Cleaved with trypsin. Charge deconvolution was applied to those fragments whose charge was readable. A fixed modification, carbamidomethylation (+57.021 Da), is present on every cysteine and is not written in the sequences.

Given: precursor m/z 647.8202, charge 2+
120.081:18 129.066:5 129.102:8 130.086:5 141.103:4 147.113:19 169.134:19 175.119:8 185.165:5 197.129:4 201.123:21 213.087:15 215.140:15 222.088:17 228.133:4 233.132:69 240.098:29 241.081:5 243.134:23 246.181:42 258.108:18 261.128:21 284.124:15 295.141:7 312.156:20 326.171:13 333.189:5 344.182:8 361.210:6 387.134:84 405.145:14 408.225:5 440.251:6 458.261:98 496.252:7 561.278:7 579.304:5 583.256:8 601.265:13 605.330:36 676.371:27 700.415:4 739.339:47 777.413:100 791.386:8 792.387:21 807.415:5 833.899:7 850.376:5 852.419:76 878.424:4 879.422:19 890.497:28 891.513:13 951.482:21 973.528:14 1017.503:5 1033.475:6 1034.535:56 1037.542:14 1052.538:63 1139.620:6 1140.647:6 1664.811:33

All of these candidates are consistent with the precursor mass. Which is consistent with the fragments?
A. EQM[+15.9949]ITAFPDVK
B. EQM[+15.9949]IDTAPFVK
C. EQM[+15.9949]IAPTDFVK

A
Ion matches (b and y): 11 for A, 7 for B and 7 for C.

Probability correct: 99%
Interpreted peaks: 147.113 (y1); 246.181 (y2); 361.210 (y3); 458.261 (y4); 605.330 (y5); 676.371 (y6); 777.413 (y7); 890.497 (y8); 1037.542 (y9); 258.108 (b2); 405.145 (b3); 129.102 (y1-H2O); 130.086 (y1-NH3); 344.182 (y3-NH3); 440.251 (y4-H2O); 240.098 (b2-H2O); 241.081 (b2-NH3); 387.134 (b3-H2O); 601.265 (b5-H2O); 197.129 (internal-IT-H2O); 213.087 (internal-PD); 215.140 (internal-IT); 233.132 (internal-M[+15.9949]I-CO); 261.128 (internal-M[+15.9949]I); 312.156 (internal-PDV); 120.081 (immonium F)